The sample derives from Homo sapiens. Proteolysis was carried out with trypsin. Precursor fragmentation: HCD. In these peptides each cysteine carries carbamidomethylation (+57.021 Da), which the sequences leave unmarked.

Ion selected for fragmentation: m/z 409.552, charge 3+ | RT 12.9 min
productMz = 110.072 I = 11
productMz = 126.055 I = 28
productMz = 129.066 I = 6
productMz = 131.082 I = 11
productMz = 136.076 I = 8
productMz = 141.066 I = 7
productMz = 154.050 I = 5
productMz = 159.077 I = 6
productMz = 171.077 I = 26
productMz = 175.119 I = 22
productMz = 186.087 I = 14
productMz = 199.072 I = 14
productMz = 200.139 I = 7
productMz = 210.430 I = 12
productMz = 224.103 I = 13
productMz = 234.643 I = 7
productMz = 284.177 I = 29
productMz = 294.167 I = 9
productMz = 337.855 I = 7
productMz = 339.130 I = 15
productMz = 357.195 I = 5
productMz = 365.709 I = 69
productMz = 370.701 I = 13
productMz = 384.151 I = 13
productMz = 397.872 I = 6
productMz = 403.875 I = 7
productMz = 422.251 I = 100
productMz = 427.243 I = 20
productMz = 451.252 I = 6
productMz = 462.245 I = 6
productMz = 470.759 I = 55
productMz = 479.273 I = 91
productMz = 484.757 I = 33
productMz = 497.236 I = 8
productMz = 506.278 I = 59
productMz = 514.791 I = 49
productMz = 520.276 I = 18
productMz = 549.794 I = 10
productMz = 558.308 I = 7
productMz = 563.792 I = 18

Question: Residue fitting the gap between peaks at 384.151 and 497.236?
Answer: A residue mass of 113.084, that of leucine or isoleucine (L/I), matches the observed gap of 113.085.

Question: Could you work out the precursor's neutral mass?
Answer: That works out to 1225.634 Da: (m/z − 1.00728) × 3.

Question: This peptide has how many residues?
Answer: 10 residues long.

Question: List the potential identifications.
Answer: (pyro)-QSANLYVHRR
Chance of being right: 99%
Next best: none in contention

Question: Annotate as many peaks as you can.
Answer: 175.119 y1, 234.643 y3++, 284.177 y4++, 365.709 y5++, 422.251 y6++, 479.273 y7++, 514.791 y8++, 558.308 y9++, 199.072 b2, 384.151 b4, 497.236 b5, 451.252 y3-NH3, 357.195 y5-NH3++, 470.759 y7-NH3++, 506.278 y8-NH3++, 549.794 y9-NH3++, 171.077 a2, 403.875 prec-NH3+++, 131.082 int(SA-CO), 141.066 int(SA-H2O), 159.077 int(SA), 186.087 int(AN), 294.167 int(HR), 110.072 imm(H), 136.076 imm(Y)

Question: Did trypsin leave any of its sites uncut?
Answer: Cleavage was missed after R9, for a total of 1.

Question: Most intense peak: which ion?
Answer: m/z: 422.251 | Ion: y6++ | Description: the last 6 residues (LYVHRR), charge 2+

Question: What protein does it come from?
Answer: Zinc finger protein 721 (ZNF721, Q8TF20), residues 304 to 313.